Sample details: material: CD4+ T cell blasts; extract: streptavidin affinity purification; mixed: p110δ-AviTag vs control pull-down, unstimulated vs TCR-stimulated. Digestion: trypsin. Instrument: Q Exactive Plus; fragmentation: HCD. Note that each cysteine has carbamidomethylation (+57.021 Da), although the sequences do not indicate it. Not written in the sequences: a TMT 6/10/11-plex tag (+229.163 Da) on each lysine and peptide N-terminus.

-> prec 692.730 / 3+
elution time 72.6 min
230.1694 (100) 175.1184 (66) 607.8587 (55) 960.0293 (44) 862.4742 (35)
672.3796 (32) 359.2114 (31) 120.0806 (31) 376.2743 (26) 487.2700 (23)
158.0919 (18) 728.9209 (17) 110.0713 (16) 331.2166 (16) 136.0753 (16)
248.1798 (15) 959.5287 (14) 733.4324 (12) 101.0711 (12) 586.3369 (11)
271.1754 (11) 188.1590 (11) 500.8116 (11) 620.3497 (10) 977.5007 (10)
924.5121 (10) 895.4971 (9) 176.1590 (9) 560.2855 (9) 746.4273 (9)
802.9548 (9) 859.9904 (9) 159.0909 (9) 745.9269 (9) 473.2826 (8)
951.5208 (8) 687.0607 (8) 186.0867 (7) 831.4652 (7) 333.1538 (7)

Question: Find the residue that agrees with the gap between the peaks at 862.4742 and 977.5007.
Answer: The gap amounts to 115.0265; the matching residue is aspartate (D) at residue mass 115.0269.

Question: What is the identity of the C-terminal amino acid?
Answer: That is arginine (R).

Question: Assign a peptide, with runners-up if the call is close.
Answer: EQVGKVDEIFGQLR [secure, 99%]

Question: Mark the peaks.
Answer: 175.1184 -> y1, 473.2826 -> y4, 620.3497 -> y5, 733.4324 -> y6, 862.4742 -> y7, 977.5007 -> y8, 745.9269 -> y11^2+, 359.2114 -> b1, 487.2700 -> b2, 586.3369 -> b3, 500.8116 -> b5^2+, 607.8587 -> b7^2+, 672.3796 -> b8^2+, 728.9209 -> b9^2+, 158.0919 -> y1-NH3, 271.1754 -> y2-NH3, 331.2166 -> a1, 687.0607 -> precursor-NH3^3+, 186.0867 -> internal-GQ, 333.1538 -> internal-FGQ, 101.0711 -> Q immonium, 120.0806 -> F immonium, 230.1694 -> intact tag, 746.4273 -> y11^2+ 13C

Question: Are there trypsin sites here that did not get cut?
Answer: Number missed: 1, directly after K5.

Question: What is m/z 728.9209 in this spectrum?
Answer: For m/z 728.9209, the assignment is b9^2+: the first 9 residues (EQVGKVDEI), charge 2+.

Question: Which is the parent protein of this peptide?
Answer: H/ACA ribonucleoprotein complex subunit 1 (Gar1, Q9CY66), residues 119 to 132.